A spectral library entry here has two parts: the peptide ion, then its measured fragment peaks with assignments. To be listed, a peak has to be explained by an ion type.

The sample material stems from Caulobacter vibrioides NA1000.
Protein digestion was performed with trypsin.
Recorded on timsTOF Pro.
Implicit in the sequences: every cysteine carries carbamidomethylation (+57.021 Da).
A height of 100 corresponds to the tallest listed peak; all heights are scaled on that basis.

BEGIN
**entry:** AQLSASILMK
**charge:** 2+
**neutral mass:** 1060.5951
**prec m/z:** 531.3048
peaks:
200.103 -- 3 (b2+)
313.187 -- 3 (b3+)
359.190 -- 4 (internal-LSAS)
382.212 -- 4 (b4-H2O+)
391.243 -- 6 (y3+)
486.785 -- 3 (y9-H2O++)
487.279 -- 4 (y9-NH3++)
504.321 -- 7 (y4+)
591.356 -- 10 (y5+)
662.392 -- 38 (y6+)
749.422 -- 95 (y7+)
844.496 -- 3 (y8-H2O+)
862.509 -- 100 (y8+)
973.531 -- 14 (y9-NH3+)
END
How sure: 99%

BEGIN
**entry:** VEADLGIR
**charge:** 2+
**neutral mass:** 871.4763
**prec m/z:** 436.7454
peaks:
229.118 -- 9 (b2+)
271.177 -- 4 (y2-NH3+)
345.228 -- 4 (y3+)
429.198 -- 2 (internal-EADL)
458.305 -- 55 (y4+)
573.335 -- 23 (y5+)
626.354 -- 3 (y6-H2O+)
627.349 -- 3 (y6-NH3+)
644.374 -- 100 (y6+)
755.411 -- 16 (y7-H2O+)
773.417 -- 74 (y7+)
END
How sure: 99%

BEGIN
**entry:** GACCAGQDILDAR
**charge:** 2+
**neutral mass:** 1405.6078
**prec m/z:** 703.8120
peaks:
246.155 -- 15 (y2+)
257.126 -- 5 (internal-AGQ)
289.097 -- 16 (b3+)
321.067 -- 8 (internal-CC)
361.184 -- 32 (y3+)
392.107 -- 13 (internal-ACC)
449.130 -- 5 (b4+)
474.267 -- 44 (y4+)
492.168 -- 16 (a5+)
520.159 -- 15 (b5+)
549.188 -- 6 (a6+)
577.181 -- 6 (b6+)
587.345 -- 25 (y5+)
639.779 -- 47 (y11++)
687.228 -- 4 (b7-H2O+)
830.438 -- 23 (y7+)
870.419 -- 4 (y8-NH3+)
887.460 -- 100 (y8+)
940.468 -- 8 (y9-H2O+)
958.490 -- 57 (y9+)
1046.432 -- 5 (b10+)
1118.527 -- 23 (y10+)
1119.521 -- 27 (y10+ isotope)
1260.550 -- 14 (y11-H2O+)
1406.614 -- 32 (parent+)
END
How sure: 99%